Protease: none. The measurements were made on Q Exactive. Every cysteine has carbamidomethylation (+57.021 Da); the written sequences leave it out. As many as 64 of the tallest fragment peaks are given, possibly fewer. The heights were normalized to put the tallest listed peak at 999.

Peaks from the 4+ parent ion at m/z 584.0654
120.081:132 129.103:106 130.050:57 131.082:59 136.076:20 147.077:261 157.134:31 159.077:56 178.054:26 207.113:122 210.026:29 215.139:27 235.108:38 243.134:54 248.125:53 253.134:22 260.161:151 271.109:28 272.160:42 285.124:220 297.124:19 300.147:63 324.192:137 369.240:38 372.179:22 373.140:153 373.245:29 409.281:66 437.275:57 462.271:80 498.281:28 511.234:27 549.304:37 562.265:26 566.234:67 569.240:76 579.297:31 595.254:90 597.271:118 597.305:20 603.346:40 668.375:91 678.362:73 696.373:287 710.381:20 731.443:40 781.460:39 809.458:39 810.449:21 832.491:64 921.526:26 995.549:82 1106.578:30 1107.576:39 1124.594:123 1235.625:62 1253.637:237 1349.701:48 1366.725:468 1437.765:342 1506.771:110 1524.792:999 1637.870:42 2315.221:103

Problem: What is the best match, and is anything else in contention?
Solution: SFKVSFLSALEEYTKKLNTQ
Confidence: near certain, 99%

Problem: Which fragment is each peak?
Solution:
immonium F: 120.081
y1-NH3: 130.050
internal-SA-CO: 131.082
immonium Y: 136.076
y1: 147.077
internal-SA: 159.077
a2: 207.113
internal-LE-CO: 215.139
b2: 235.108
internal-LE: 243.134
y2: 248.125
internal-LSA: 272.160
internal-LEE: 372.179
b4: 462.271
y8(2+): 498.281
b5: 549.304
y5: 603.346
a6: 668.375
b6-H2O: 678.362
b6: 696.373
y12-H2O(2+): 710.381
y6: 731.443
a7: 781.460
b7: 809.458
y7: 832.491
y8: 995.549
y9-H2O: 1106.578
y9-NH3: 1107.576
y9: 1124.594
y10-H2O: 1235.625
y10: 1253.637
y11-NH3: 1349.701
y11: 1366.725
y12: 1437.765
y13-H2O: 1506.771
y13: 1524.792
y14: 1637.870

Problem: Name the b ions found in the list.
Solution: b2, b4, b5, b6 and b7.